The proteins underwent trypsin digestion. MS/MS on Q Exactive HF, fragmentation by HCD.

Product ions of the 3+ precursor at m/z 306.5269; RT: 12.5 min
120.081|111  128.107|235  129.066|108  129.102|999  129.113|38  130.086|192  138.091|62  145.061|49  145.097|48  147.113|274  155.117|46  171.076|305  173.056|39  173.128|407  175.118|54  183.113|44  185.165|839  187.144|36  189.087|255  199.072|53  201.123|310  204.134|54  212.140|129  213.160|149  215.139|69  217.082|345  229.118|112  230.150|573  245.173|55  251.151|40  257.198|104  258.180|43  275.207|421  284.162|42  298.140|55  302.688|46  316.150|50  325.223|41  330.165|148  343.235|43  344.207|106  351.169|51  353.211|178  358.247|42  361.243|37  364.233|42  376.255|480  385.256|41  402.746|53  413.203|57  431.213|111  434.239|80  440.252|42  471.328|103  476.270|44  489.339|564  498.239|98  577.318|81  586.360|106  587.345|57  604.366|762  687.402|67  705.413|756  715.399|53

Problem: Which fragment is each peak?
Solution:
147.113	y1 +K
275.207	y2 +K
376.255	y3 +T
604.366	y5 +EV
302.688	y5^2
705.413	y6 +T
353.211	y6^2
402.746	y7^2 +V
213.160	b2 +LV
129.102	y1-H2O
130.086	y1-NH3
257.198	y2-H2O
258.180	y2-NH3
358.247	y3-H2O
586.360	y5-H2O
587.345	y5-NH3
687.402	y6-H2O
344.207	y6-H2O^2
185.165	a2
173.128	internal-VT-CO
183.113	internal-VT-H2O
201.123	internal-VT
212.140	internal-TK-H2O
229.118	internal-EV
230.150	internal-TK
330.165	internal-VTE
431.213	internal-TEVT

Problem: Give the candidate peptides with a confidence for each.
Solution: LVTEVTKK (near certain)

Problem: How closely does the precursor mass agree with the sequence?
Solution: Against the calculated m/z of 306.5271, the error is -0.5 ppm.

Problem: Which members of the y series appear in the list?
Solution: y1, y2, y3, y5, y6 and y7.